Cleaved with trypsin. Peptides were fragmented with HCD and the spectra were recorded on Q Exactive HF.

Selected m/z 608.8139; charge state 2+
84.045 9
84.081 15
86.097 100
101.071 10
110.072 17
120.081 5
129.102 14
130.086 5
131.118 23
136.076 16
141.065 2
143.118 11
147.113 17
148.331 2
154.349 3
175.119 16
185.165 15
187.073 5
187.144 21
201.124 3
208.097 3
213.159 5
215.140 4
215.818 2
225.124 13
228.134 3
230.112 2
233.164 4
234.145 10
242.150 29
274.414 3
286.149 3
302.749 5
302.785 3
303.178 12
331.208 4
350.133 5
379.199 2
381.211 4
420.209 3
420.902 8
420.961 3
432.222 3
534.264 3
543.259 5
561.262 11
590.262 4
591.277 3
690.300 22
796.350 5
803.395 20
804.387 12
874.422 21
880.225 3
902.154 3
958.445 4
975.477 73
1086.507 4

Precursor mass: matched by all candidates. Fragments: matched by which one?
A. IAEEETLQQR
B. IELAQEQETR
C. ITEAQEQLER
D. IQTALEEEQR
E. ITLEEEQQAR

Answer: D
Matched b and y ions: 2 for A, 1 for B, 2 for C, 9 for D and 2 for E.

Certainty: firm, 99%
Fragment matches:
- immonium E-H2O, 84.045
- immonium L/I, 86.097
- immonium Q, 101.071
- y1, 175.119
- b2-NH3, 225.124
- internal QT, 230.112
- b2, 242.150
- y2-NH3, 286.149
- y2, 303.178
- y3, 432.222
- y4-H2O, 543.259
- y4, 561.262
- y5, 690.300
- y6, 803.395
- y7, 874.422
- y8-NH3, 958.445
- y8, 975.477
- y9-NH3, 1086.507